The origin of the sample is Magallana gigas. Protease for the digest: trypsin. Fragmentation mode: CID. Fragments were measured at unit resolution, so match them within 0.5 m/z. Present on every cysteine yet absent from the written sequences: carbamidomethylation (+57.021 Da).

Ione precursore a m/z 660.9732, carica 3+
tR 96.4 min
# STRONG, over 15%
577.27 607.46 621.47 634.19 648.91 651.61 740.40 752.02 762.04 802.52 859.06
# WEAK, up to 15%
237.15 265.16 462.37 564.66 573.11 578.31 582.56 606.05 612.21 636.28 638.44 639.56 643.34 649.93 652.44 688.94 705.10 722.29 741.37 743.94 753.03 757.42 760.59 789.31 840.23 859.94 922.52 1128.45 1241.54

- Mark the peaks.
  {"a2": 237.15, "b2": 265.16, "y4": 462.37, "b9^2": 564.66, "y14^3": 573.11, "y5": 577.27, "y5 isotope": 578.31, "b10-H2O^2": 612.21, "b10^2": 621.47, "y6-H2O": 722.29, "y6": 740.40, "y6 isotope": 741.37, "b12^2": 760.59, "y13^2": 802.52, "y14^2": 859.06, "b9": 1128.45, "b10": 1241.54}

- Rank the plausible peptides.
  TYLTCMKDDIYDSTVR
Confidence: near certain

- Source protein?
  fatty acid amide hydrolase (A0A8W8MS98), residues 392 to 407.

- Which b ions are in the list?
  b2, b9, b10 and b12.